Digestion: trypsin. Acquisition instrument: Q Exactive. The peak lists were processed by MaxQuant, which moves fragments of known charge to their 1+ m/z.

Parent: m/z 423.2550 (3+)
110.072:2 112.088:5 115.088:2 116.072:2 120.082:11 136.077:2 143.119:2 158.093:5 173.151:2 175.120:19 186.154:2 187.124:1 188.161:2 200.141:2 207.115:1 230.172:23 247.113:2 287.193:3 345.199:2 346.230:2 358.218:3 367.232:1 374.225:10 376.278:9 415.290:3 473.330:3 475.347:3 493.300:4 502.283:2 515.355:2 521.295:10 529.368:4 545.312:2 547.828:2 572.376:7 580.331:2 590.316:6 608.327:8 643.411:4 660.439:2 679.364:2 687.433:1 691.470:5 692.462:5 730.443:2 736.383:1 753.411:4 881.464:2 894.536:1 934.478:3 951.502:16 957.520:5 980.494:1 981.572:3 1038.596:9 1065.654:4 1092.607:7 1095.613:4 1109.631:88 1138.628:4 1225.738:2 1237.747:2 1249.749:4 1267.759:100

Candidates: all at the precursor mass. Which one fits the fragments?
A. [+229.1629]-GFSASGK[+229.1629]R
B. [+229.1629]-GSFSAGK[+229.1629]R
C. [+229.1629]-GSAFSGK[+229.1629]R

B, that is, [+229.1629]-GSFSAGK[+229.1629]R. Looking at matched b and y ions, we get 6 for A, 10 for B and 7 for C.

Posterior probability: 99%
Matched peaks: 112.09 (Imm-R-NH3) | 120.08 (Imm-F) | 158.09 (y1-NH3) | 175.12 (y1) | 230.17 (tag ion) | 287.19 (b1) | 346.23 (a2) | 374.23 (b2) | 493.30 (a3) | 515.36 (y2-NH3) | 521.30 (b3) | 572.38 (y3-NH3) | 580.33 (a4) | 590.32 (b4-H2O) | 608.33 (b4) | 643.41 (y4-NH3) | 660.44 (y4) | 679.36 (b5) | 730.44 (y5-NH3) | 736.38 (b6) | 894.54 (y6) | 981.57 (y7) | 1267.76 (parent)